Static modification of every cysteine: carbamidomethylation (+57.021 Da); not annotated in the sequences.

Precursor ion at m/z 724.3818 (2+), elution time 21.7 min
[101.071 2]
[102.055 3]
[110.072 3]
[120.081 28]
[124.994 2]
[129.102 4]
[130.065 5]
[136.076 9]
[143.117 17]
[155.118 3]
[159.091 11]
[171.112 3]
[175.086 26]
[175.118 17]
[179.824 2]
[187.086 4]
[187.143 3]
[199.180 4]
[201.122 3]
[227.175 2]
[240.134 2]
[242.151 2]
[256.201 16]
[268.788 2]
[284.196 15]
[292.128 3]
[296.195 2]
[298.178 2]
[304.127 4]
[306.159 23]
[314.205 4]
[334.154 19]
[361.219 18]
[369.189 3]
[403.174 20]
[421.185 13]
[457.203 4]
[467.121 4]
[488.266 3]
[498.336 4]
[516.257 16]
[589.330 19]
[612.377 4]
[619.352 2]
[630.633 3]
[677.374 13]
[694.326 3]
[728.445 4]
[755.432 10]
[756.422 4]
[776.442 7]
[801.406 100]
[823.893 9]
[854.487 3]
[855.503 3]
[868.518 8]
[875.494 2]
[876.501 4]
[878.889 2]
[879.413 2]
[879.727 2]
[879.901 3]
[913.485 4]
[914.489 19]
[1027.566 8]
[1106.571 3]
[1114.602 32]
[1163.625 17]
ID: FWSLIPDIDSVR
Assignment confidence: 99%
Chemical formula: C68H102N16O19 | Error: -1.2 ppm | Cleavages seen: 7 of 11 | Order not fixed by the main ion series: F1-W2, P6-D7, I8-D9, S10-V11
Identified fragments: 120.08 (Imm-F), 159.09 (Imm-W), 175.12 (y1+), 199.18 (internal LI-CO), 201.12 (internal SL), 227.18 (internal LI), 296.20 (internal SLI-H2O), 306.16 (a2+), 314.21 (internal SLI), 334.15 (b2+), 361.22 (y3+), 403.17 (b3-H2O+), 421.19 (b3+), 516.26 (b4-H2O+), 589.33 (y5+), 801.41 (y7+), 914.49 (y8+), 1027.57 (y9+), 1114.60 (y10+)

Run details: Organisms in this study: Dictyostelium discoideum and Salmonella enterica subsp. enterica serovar Typhimurium str. 14028S. Recorded for this sample: fraction: gel slice 3. Peptides were generated by digestion with trypsin. Instrument: Q Exactive, HCD.